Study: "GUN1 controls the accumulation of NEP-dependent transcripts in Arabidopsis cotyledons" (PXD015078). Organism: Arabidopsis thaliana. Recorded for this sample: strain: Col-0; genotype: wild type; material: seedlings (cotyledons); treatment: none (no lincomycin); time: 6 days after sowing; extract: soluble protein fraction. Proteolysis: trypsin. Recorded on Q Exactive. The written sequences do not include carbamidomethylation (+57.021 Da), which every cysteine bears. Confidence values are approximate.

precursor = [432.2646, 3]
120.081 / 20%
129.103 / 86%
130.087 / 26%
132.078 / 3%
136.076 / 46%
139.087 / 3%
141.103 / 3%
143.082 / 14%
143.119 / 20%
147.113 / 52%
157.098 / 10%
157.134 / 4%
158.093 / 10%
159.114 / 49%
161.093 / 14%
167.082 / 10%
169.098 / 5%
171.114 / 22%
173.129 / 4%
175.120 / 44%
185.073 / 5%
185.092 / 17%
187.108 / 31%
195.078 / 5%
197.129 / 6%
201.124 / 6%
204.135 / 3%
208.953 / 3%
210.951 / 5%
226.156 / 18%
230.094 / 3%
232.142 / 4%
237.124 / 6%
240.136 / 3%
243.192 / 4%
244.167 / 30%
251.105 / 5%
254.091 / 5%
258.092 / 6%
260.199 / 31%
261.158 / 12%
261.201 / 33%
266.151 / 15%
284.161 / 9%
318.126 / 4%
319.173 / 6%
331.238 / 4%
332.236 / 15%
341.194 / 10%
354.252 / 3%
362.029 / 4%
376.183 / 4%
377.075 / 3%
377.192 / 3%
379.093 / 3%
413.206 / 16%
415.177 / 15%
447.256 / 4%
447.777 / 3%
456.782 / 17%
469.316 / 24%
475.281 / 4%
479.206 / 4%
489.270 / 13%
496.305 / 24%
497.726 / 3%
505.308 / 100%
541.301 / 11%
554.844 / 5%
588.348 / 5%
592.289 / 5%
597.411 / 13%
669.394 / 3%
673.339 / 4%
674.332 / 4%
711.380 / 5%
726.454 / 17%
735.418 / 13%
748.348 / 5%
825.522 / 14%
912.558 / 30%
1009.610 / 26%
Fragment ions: y1 147.113, y2 244.167, y4 469.316, y5 597.411, y6 726.454, y7 825.522, y8 912.558, y8²⁺ 456.782, y9 1009.610, y9²⁺ 505.308, y10²⁺ 554.844, b2 187.108, y1-H2O 129.103, y1-NH3 130.087, y2-H2O 226.156, y3-H2O 354.252, y8-H2O²⁺ 447.777, y9-H2O²⁺ 496.305, b2-H2O 169.098, a2 159.114, internal PS-CO 157.098, internal PS-H2O 167.082, internal PS 185.092, internal VP 197.129, internal SVP-H2O 266.151, internal SVP 284.161, internal PSVE 413.206, internal PSVEK 541.301
Leading candidate: VSVPSVEKPKPK (confidence 0.99)
PTMs: none
Elemental formula: C59H103N15O17
Mass error: +4.9 ppm
Share of listed intensity explained: 58%
Cleavages seen: 9 of 11
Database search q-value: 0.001